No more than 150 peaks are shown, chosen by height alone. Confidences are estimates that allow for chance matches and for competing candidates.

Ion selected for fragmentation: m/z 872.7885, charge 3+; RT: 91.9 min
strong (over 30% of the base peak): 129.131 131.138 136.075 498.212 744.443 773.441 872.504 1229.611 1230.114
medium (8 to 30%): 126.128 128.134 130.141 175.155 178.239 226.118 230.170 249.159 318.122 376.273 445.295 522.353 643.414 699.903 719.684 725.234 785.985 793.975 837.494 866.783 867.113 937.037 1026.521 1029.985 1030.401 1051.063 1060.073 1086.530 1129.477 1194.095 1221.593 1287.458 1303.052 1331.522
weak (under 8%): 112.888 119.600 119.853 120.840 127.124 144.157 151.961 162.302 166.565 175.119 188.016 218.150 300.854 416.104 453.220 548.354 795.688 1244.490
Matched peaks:
- 175.119: y1+
- 498.212: y3+
- 1030.401: y8+
- 1129.477: y9+
- 1244.490: y10+
- 1331.522: y11+
- 1029.985: y15++
- 1086.530: y16++
- 445.295: b2+
- 522.353: b5++
- 643.414: b7++
- 744.443: b9++
- 793.975: b10++
- 837.494: b11++
- 937.037: b13++
- 1060.073: b15++
- 318.122: y2-NH3+
- 1051.063: b15-H2O++
- 866.783: parent-H2O+++
- 136.075: imm(Y)
- 230.170: intact tag
- 126.128: reporter ion
- 127.124: reporter ion
- 128.134: reporter ion
- 129.131: reporter ion
- 130.141: reporter ion
- 131.138: reporter ion
- 867.113: parent-H2O+++ isotope
Best hit: SK[TMT6plex]IQK[TMT6plex]LESDVSAQMDYC[Carbamidomethyl]R
Confidence: firm
PTMs: a TMT 6/10/11-plex tag on K2, a TMT 6/10/11-plex tag on K5 and carbamidomethylation on C17
Molecular formula: C105[13C]8H188N28[15N]2O36S2
Precursor error: -0.6 ppm
Backbone bonds with an ion: 11 of 17
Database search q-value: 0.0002
Protein match: Fibrinogen beta chain (FGB, A0ABI7Z0Z5)
Neutral mass: 2615.344 Da
Order not fixed by the main ion series: S1-K2, Q4-K5, L6-E7, A12-Q13, M14-D15, Y16-C17

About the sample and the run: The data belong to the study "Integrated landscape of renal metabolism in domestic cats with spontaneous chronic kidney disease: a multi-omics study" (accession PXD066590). Taxon: Felis catus. enzyme=trypsin. Spectrometer: Orbitrap Fusion Lumos.